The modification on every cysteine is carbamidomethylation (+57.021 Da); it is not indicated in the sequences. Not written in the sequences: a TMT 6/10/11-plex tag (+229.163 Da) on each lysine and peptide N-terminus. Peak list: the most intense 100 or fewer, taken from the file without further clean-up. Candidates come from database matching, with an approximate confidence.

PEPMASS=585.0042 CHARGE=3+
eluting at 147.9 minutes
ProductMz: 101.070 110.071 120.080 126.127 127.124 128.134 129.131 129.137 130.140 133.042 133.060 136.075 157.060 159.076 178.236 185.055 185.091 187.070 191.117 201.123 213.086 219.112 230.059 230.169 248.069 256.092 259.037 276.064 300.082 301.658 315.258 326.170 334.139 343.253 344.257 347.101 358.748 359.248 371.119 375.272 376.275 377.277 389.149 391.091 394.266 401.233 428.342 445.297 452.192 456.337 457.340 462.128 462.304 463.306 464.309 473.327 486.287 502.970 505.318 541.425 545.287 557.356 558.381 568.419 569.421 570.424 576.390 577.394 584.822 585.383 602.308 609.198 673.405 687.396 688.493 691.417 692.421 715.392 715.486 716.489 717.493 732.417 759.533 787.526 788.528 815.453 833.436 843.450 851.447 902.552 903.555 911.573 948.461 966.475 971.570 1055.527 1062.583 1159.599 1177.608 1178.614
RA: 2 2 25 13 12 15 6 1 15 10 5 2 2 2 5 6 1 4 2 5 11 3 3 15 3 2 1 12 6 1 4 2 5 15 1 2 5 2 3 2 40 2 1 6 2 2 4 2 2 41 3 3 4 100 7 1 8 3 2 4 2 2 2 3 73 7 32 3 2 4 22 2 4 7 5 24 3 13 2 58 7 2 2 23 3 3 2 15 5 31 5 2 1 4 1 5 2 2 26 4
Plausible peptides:
1) LIIFADCDLSK	very high
Modifications: only the fixed ones
Formula: C74[13C]8H135N15[15N]2O22S
Cleavages seen: 10 of 10
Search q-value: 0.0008
Protein match: 10-formyltetrahydrofolate dehydrogenase (ALDH1L1, A0ABI7XFW3)
Organism: Felis catus
Observed mass: 1751.991 Da
Specificity: one end was not made by the enzyme
Stretches of unproven order: none
Interpreted peaks: 120.080 imm(F); 126.127 reporter ion; 127.124 reporter ion; 128.134 reporter ion; 129.131 reporter ion; 129.137 reporter ion; 130.140 reporter ion; 133.042 imm(C(cam)); 159.076 internal-AD-CO; 187.070 internal-AD; 191.117 internal-FA-CO; 201.123 internal-LS; 219.112 internal-FA; 230.169 whole tag; 248.069 internal-DC-CO; 276.064 internal-DC; 315.258 a1; 334.139 internal-FAD; 343.253 b1; 344.257 b1 isotope; 347.101 internal-ADC; 376.275 y1; 377.277 y1 isotope; 389.149 internal-CDL; 391.091 internal-DCD; 428.342 a2; 445.297 y2-H2O; 456.337 b2; 457.340 b2 isotope; 462.128 internal-ADCD; 463.306 y2; 464.309 y2 isotope; 541.425 a3; 558.381 y3-H2O; 569.421 b3; 570.424 b3 isotope; 576.390 y3; 577.394 y3 isotope; 673.405 y4-H2O; 688.493 a4; 691.417 y4; 692.421 y4 isotope; 716.489 b4; 717.493 b4 isotope; 759.533 a5; 787.526 b5; 788.528 b5 isotope; 833.436 y5-H2O; 851.447 y5; 902.552 b6; 903.555 b6 isotope; 948.461 y6-H2O; 966.475 y6; 1062.583 b7; 1159.599 b8-H2O; 1177.608 b8; 1178.614 b8 isotope

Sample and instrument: organism=Felis catus. Sample details: material: kidney cortex. Digestion protease: trypsin. Instrument = Orbitrap Fusion Lumos.